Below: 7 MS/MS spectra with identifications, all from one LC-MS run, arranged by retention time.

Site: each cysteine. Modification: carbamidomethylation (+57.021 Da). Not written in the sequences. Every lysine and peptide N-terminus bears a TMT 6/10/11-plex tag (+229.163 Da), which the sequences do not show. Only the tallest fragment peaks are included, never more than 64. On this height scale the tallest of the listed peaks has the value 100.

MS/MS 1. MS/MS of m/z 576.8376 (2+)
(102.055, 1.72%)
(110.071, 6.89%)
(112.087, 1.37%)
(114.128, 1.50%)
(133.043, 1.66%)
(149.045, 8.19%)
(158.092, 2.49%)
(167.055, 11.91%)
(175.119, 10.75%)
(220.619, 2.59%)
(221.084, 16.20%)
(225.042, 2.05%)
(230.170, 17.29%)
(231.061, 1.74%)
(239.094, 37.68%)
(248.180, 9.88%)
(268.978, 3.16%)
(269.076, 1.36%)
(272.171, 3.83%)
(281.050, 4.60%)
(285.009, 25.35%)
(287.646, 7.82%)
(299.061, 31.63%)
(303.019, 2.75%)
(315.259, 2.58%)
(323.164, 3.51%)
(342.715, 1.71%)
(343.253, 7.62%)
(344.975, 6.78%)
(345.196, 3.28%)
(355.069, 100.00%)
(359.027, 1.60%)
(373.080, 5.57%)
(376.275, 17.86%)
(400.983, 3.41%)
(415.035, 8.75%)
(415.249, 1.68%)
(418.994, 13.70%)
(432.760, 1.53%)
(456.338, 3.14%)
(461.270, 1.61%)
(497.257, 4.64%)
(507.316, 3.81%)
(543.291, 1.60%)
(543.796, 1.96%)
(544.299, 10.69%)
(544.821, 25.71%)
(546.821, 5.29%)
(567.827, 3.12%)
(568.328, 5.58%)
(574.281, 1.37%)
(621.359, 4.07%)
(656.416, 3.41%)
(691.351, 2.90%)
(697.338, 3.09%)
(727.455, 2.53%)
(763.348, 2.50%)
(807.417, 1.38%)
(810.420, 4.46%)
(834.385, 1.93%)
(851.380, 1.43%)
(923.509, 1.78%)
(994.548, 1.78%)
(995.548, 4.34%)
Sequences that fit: {"LIAEAHGGR": "very likely"}
Identified fragments: {"230.170": "tag ion", "175.119": "y(1)", "343.253": "b(1)", "110.071": "Imm-H", "568.328": "precursor-17^2", "497.257": "y(5)", "810.420": "y(8)", "656.416": "b(4)", "456.338": "b(2)", "567.827": "precursor-18^2", "697.338": "y(7)", "315.259": "a(1)", "727.455": "b(5)", "158.092": "y(1)-17", "102.055": "Imm-E", "461.270": "b(7)^2", "432.760": "b(6)^2", "112.087": "Imm-R-17"}

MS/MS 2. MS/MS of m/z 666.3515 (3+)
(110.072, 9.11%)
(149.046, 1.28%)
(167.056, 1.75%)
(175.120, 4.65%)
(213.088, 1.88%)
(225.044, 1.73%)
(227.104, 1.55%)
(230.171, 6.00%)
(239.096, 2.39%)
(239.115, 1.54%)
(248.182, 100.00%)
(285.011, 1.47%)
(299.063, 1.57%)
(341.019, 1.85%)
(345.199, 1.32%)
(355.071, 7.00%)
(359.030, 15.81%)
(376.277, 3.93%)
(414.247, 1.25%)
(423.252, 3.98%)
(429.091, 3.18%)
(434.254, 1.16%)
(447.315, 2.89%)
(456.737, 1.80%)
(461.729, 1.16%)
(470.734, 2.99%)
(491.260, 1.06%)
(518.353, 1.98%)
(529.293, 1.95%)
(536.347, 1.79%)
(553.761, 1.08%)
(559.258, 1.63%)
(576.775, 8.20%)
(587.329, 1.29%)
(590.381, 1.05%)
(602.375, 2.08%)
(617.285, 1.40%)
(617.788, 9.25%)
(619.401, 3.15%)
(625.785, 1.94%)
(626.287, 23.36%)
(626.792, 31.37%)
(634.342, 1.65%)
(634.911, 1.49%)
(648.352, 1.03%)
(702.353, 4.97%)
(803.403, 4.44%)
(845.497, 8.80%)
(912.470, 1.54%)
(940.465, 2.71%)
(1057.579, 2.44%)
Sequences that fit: {"ELDDTHPDPETAAK": "very likely"}
Identified fragments: {"110.072": "Imm-H", "845.497": "y(6)", "576.775": "b(8)^2", "230.171": "tag ion", "702.353": "b(4)", "803.403": "b(5)", "423.252": "y(6)^2", "376.277": "y(1)", "619.401": "y(4)", "470.734": "b(6)^2", "447.315": "y(2)", "940.465": "b(6)", "1057.579": "y(8)", "602.375": "y(4)-17", "518.353": "y(3)", "529.293": "y(8)^2", "912.470": "a(6)", "587.329": "b(3)", "414.247": "y(6)-18^2", "461.729": "b(6)-18^2", "648.352": "y(10)^2"}

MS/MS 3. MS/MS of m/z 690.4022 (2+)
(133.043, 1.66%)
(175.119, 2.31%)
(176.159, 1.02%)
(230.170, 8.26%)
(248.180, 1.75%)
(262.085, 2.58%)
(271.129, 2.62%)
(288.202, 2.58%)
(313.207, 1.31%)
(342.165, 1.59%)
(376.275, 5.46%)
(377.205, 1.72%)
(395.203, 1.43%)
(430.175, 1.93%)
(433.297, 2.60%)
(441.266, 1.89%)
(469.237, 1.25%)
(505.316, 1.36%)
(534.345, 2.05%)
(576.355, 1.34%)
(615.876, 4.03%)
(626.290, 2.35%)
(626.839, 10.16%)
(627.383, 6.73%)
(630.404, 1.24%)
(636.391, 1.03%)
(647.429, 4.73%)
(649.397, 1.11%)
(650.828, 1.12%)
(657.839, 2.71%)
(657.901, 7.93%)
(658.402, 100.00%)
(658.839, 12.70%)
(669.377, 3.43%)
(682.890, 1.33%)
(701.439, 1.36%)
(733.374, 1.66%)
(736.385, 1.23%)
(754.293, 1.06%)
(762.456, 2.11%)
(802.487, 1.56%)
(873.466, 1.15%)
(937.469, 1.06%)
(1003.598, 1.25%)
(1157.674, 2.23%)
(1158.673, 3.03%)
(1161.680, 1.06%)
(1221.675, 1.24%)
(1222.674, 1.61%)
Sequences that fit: {"M[Oxidation]QIDLTGK": "very likely"}
Identified fragments: {"658.402": "precursor-64^2", "230.170": "tag ion", "376.275": "y(1)", "647.429": "y(4)", "669.377": "b(4)-64", "433.297": "y(2)", "762.456": "y(5)", "534.345": "y(3)", "441.266": "b(2)-64", "377.205": "b(1)", "733.374": "b(4)", "1003.598": "y(7)", "630.404": "y(4)-17"}

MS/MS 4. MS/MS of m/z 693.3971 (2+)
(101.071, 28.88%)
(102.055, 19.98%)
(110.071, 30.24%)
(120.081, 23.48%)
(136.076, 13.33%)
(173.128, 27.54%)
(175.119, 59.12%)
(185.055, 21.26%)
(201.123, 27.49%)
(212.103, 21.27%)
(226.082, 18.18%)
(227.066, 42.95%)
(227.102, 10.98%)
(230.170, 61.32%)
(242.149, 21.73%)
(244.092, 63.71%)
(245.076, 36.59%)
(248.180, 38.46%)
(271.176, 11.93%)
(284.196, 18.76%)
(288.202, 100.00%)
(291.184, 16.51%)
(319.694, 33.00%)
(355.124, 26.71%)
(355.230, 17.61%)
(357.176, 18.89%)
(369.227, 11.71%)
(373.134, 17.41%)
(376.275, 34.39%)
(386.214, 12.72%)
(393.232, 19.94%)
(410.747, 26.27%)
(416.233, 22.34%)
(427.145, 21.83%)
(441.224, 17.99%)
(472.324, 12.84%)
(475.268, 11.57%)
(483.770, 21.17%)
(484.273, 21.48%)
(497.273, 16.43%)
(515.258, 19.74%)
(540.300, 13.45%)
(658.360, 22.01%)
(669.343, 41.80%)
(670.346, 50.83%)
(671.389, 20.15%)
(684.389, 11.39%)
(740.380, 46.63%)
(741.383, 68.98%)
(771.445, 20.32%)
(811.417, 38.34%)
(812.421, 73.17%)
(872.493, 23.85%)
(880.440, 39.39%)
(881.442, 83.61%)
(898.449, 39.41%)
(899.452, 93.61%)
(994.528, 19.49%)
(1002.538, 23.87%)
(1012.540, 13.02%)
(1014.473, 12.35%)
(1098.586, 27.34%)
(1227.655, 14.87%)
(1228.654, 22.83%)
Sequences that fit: {"GEIEITPELR": "near certain"}
Identified fragments: {"288.202": "y(2)", "230.170": "tag ion", "175.119": "y(1)", "1098.586": "b(8)", "872.493": "b(6)", "416.233": "b(2)", "658.360": "b(4)", "771.445": "b(5)", "102.055": "Imm-E", "497.273": "y(4)-17", "271.176": "y(2)-17", "684.389": "precursor-18^2"}

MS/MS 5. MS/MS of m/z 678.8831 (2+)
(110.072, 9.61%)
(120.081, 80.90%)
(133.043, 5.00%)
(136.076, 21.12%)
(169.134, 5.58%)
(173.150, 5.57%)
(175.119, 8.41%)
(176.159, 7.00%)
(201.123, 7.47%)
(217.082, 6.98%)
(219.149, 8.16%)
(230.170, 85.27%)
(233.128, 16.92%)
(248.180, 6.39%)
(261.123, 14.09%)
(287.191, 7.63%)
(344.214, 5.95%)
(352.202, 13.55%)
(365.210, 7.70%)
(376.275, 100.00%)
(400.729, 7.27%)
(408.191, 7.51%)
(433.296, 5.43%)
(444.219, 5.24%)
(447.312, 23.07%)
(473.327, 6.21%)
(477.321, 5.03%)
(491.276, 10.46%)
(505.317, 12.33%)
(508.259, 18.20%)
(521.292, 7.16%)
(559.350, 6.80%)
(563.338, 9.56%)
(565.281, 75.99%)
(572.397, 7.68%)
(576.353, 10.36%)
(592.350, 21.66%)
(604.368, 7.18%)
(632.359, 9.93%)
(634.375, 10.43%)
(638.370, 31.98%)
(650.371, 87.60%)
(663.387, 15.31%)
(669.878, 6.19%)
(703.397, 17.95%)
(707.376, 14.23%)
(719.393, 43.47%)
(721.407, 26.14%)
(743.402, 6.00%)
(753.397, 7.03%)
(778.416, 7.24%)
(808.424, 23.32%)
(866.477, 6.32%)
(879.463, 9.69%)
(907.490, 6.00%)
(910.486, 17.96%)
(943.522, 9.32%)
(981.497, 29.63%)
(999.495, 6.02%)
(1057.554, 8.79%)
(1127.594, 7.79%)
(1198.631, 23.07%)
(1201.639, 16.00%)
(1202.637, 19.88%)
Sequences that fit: {"GGFLDFDK": "near certain"}
Identified fragments: {"376.275": "y(1)", "230.170": "tag ion", "120.081": "Imm-F", "719.393": "b(5)", "638.370": "y(3)", "981.497": "b(7)", "491.276": "b(3)", "287.191": "b(1)", "604.368": "b(4)", "753.397": "y(4)", "669.878": "precursor-18^2", "344.214": "b(2)"}

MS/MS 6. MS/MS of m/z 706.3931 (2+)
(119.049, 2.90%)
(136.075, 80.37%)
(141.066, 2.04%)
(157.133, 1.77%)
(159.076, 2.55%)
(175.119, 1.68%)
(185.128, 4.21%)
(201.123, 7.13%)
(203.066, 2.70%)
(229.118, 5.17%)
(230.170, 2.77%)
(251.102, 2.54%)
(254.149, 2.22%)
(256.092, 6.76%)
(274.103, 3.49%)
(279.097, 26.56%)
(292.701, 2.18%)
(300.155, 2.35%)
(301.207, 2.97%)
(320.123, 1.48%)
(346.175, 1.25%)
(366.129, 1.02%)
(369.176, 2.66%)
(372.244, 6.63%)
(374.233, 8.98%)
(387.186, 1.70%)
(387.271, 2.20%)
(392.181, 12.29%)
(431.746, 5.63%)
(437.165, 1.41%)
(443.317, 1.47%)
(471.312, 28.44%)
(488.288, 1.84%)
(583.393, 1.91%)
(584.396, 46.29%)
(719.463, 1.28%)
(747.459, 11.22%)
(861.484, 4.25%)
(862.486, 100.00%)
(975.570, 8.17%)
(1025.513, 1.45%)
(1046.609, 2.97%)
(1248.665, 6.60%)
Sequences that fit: {"EYFLQDVLR": "very likely"}
Identified fragments: {"136.075": "Imm-Y", "230.170": "tag ion", "387.271": "y(3)", "175.119": "y(1)", "1025.513": "b(6)"}

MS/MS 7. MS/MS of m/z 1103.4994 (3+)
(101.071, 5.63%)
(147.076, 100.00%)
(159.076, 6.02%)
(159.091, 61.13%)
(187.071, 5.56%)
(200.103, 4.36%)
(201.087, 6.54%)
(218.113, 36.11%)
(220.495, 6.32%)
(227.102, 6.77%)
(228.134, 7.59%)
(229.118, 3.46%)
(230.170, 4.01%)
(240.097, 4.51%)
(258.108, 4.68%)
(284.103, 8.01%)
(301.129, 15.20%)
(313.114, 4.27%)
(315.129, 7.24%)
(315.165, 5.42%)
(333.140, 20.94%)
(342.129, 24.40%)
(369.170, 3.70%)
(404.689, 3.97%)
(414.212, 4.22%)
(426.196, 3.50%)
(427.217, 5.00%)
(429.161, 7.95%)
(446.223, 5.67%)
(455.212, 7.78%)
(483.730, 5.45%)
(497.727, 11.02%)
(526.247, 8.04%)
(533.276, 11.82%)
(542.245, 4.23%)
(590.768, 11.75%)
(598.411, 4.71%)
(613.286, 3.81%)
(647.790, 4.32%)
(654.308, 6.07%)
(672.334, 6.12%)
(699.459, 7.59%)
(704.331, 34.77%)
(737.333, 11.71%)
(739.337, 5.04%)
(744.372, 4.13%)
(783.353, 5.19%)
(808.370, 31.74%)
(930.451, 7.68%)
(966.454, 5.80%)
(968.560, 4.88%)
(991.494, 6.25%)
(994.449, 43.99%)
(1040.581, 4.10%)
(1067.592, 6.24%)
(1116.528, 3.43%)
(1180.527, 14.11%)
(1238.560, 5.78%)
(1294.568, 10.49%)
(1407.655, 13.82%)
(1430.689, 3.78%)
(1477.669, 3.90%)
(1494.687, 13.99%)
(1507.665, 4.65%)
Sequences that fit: {"TSDGM[Oxidation]AWWNLSPEDLAQEQQDNTIDAQ": "very likely"}
Identified fragments: {"147.076": "y(1)", "159.091": "Imm-W", "994.449": "b(7)", "218.113": "y(2)", "808.370": "b(6)", "342.129": "internal-PED", "333.140": "y(3)", "301.129": "internal-WN", "1180.527": "b(8)", "1494.687": "b(11)", "1407.655": "b(10)", "533.276": "b(3)", "737.333": "b(5)", "1294.568": "b(9)", "526.247": "internal-PEDLA", "429.161": "internal-SPED", "455.212": "internal-PEDL", "930.451": "b(7)-64", "228.134": "internal-NL", "315.129": "y(3)-18", "227.102": "internal-PE", "201.087": "y(2)-17", "654.308": "internal-PEDLAQ", "159.076": "internal-DA-28", "966.454": "a(7)", "446.223": "y(4)", "101.071": "Imm-Q", "187.071": "internal-DA", "315.165": "internal-NLS", "427.217": "internal-LSPE", "258.108": "internal-QE", "240.097": "internal-QE-18", "200.103": "y(2)-18", "414.212": "internal-WNL", "744.372": "b(6)-64", "230.170": "tag ion", "1477.669": "b(11)-17", "1430.689": "b(11)-64", "229.118": "internal-DL", "1116.528": "b(8)-64"}

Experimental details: The sample derives from Oceanidesulfovibrio marinus. Experimental condition: run type: fraction series; strain: CS1; material: cells. The peptides result from digestion with trypsin. Setup: Q Exactive Plus, HCD.